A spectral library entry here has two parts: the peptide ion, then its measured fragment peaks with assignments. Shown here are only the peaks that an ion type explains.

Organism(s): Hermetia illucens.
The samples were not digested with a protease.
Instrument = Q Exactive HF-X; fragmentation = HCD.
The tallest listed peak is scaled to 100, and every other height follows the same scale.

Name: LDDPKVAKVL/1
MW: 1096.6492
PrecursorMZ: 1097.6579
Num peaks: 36
84.0815 12 imm K-NH3
86.0971 5 imm L/I
299.2081 13 internal-KVA
325.2239 36 internal-PKV
328.1136 2 internal-DDP
341.1825 24 internal-DPK
344.1457 12 b3
359.2654 9 y3
396.2604 39 internal-PKVA
398.2763 10 internal-VAKV
427.3036 3 internal-KVAK
430.3034 10 y4
440.2529 9 internal-DPKV
441.1982 9 b4
456.2116 3 internal-DDPK
524.3563 46 internal-PKVAK
529.3716 7 y5
551.2839 6 b5-H2O
569.2933 24 b5
623.4252 73 internal-PKVAKV
640.3637 16 a6
650.3520 26 b6-H2O
657.4677 3 y6
668.3624 74 b6
711.4028 5 a7
721.3891 3 b7-H2O
739.3993 50 b7
754.5192 100 y7
851.5396 1 y8-H2O
867.4948 17 b8
869.5445 7 y8
938.5698 5 a9
948.5522 19 b9-H2O
966.5626 33 b9
984.5692 1 y9
1079.6472 3 prec-H2O
Probability: 99%

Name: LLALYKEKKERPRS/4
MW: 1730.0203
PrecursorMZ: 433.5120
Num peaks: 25
136.0760 27 imm Y
157.1339 49 internal-LA-CO
185.1286 23 internal-LA
199.1809 44 a2
227.1757 11 b2
258.1550 3 y4²⁺
292.1642 8 internal-YK
298.2127 3 b3
359.2043 5 y3
386.5630 4 y9³⁺
440.9184 29 y10³⁺
450.7739 15 y7²⁺
478.6132 24 y11³⁺
497.2935 3 y4-H2O
502.2916 60 y12³⁺
506.2840 3 y8-H2O²⁺
539.9858 21 y13³⁺
570.8297 6 y9-NH3²⁺
579.3413 53 y9²⁺
651.8687 4 y10-H2O²⁺
652.3618 16 y10-NH3²⁺
660.8741 100 y10²⁺
708.9056 3 y11-NH3²⁺
717.4147 31 y11²⁺
752.9343 11 y12²⁺
Probability: 99%